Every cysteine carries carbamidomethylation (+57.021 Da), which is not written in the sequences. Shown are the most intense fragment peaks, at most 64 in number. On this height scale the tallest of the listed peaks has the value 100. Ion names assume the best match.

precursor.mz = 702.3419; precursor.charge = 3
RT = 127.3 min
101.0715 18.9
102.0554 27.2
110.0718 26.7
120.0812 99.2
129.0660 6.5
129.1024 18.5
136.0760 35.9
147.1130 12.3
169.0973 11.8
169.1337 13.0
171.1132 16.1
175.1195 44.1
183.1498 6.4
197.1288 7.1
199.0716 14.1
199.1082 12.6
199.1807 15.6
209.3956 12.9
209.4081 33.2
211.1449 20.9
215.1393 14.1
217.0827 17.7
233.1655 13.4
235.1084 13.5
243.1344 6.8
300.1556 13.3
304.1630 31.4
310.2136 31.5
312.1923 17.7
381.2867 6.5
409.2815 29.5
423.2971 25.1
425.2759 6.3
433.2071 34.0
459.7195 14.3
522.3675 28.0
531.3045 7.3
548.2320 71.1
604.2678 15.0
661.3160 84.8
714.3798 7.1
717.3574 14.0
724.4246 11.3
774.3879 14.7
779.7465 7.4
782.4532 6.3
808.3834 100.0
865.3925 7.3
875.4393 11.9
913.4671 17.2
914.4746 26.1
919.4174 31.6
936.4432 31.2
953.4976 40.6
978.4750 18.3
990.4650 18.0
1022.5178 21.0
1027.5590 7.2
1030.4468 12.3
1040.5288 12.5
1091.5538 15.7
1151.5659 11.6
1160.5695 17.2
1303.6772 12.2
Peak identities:
175.12: y1
304.16: y2
433.21: y3
548.23: y4
661.32: y5
808.38: y6
936.44: y7
197.13: b2
310.21: b3
409.28: b4
522.37: b5
724.42: b7
953.50: b10
1040.53: b11
919.42: y7-NH3
459.72: y7-H2O++
1022.52: b11-H2O
1151.57: b12-H2O
169.13: a2
381.29: a4
183.15: PL-CO internal
199.07: SE-H2O internal
211.14: PL internal
217.08: SE internal
423.30: PLVI internal
101.07: imm. Q
102.06: imm. E
120.08: imm. F
Possible sequences:
* VPLVISDGGDSEQFIDEER [0.99]
PTMs: none
Elemental formula: C90H141N23O35
Calculated mass: 2103.9960 Da
Share of listed intensity explained: 63%
Bond coverage: 14 of 18
Precursor neutral mass: 2104.004 Da
Residues whose order the peaks leave open: V1-P2, S6-D7, G8-D10

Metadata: The sample was taken from Homo sapiens. Recorded for this sample: material: stimulated saliva; extract: LysC and trypsin digest; method: nano-LC C18 reversed phase, Q Exactive HF, top12 DDA HCD. Ions fragmented via HCD.